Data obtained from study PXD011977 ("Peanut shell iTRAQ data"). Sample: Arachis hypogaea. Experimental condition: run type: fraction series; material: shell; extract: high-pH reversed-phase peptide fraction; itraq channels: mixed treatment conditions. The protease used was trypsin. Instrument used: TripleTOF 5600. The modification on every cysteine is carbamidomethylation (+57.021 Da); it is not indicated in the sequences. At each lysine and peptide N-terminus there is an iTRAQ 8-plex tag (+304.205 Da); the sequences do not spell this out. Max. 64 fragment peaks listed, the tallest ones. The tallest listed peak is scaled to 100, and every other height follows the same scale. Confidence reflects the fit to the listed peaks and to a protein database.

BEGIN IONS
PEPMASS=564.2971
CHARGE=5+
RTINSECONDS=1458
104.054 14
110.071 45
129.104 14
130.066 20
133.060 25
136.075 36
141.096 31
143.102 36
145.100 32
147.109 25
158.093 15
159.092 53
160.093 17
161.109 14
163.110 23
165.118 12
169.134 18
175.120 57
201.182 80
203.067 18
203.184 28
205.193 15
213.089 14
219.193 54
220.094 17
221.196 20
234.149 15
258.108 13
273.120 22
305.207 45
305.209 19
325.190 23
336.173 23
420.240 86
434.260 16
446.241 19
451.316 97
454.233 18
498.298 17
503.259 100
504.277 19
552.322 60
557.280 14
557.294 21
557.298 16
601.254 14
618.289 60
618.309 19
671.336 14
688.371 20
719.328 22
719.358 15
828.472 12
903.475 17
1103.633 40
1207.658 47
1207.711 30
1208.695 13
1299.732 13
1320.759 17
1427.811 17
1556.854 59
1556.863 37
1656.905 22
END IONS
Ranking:
#1 DHNKPVQEVIAEMTNGGVDR, firm
Modifications: only the fixed ones | Formula: C105[13C]14H197N35[15N]2O39S | Precursor error: -7.4 ppm | Share of listed intensity explained: 33% | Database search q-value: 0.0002 | Neutral mass: 2816.449 Da | Order not shown by the fragments: P5-Q7, I10-N15, G17-D19
Peak labels: M immonium = 104.05; H immonium = 110.07; y1-NH3 = 158.09; y1 = 175.12; y2-NH3 = 273.12; int PVQ = 325.19; b3 2+ = 336.17; b1 = 420.24; y4 = 446.24; int PVQE = 454.23; y5 = 503.26; b4 2+ = 552.32; b2 = 557.30; b3 = 671.34; b9 2+ = 828.47; b4 = 1103.63; b7 = 1427.81; b8 = 1556.86